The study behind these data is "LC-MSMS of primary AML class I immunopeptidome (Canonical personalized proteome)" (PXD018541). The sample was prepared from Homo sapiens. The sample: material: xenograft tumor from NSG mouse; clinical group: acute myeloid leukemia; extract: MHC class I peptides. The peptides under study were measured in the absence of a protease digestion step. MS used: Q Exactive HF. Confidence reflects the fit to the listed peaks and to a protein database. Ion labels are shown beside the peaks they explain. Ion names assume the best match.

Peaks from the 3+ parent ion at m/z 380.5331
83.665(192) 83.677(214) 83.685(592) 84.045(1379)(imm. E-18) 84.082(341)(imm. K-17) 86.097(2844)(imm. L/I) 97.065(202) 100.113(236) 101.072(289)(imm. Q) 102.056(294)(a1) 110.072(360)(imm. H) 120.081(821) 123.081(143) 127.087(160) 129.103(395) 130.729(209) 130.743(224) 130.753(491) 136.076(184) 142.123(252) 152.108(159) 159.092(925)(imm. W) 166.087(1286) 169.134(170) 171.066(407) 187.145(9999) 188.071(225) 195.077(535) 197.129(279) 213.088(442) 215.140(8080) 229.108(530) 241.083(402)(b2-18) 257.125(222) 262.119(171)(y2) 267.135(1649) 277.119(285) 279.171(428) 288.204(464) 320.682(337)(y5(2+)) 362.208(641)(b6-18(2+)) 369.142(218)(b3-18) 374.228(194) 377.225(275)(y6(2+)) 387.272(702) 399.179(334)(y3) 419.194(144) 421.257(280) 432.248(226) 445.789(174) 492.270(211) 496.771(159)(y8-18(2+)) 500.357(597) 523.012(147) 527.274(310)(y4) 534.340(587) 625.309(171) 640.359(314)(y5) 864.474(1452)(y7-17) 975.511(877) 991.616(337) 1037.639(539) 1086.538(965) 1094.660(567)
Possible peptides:
  EEQLLKHGW	0.99
Modifications: none
Elemental formula: C52H78N14O15
Monoisotopic mass: 1138.5771 Da
Precursor error: +0.3 ppm
Share of listed intensity explained: 23%
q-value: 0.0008
Protein: G patch domain-containing protein 4 (GPATCH4, Q5T3I0)
Location: 16-24
Organism: Homo sapiens
Residues whose order the peaks leave open: E1-Q3, G8-W9